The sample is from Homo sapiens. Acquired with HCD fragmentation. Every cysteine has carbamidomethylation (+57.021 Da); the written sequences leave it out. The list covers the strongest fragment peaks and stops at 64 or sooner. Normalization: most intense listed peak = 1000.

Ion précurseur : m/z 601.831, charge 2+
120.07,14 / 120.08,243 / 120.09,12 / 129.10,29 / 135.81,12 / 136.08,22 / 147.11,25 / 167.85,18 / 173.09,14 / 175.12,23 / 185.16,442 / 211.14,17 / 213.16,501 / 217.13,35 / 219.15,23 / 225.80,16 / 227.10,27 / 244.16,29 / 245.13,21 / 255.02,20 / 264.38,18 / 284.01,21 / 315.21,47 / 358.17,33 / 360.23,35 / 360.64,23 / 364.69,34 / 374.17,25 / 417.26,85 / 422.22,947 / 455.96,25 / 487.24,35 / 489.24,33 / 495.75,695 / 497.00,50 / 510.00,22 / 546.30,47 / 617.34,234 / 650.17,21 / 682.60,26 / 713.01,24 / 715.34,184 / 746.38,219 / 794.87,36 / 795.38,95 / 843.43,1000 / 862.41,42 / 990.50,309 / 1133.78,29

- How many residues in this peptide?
  Length: 10 residues.

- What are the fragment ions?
  147.11  y1
417.26  y3
546.30  y4
617.34  y5
746.38  y6
843.43  y7
422.22  y7 2+
990.50  y8
495.75  y8 2+
213.16  b2
360.23  b3
129.10  y1-H2O
364.69  y6-H2O 2+
487.24  y8-NH3 2+
185.16  a2
217.13  FP-CO internal
227.10  PE internal
245.13  FP internal
120.08  immonium F

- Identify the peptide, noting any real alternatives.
  * LVFPEAENRK	99%

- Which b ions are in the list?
  b2 and b3.

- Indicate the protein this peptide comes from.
  Ornithine transcarbamylase, mitochondrial (OTC, P00480), residues 322 to 331.

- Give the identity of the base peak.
  m/z 843.43 is y7: the last 7 residues (PEAENRK), charge 1+.

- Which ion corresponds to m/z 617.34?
  The peak at m/z 617.34 is the ion y5, which here means the last 5 residues (AENRK), charge 1+.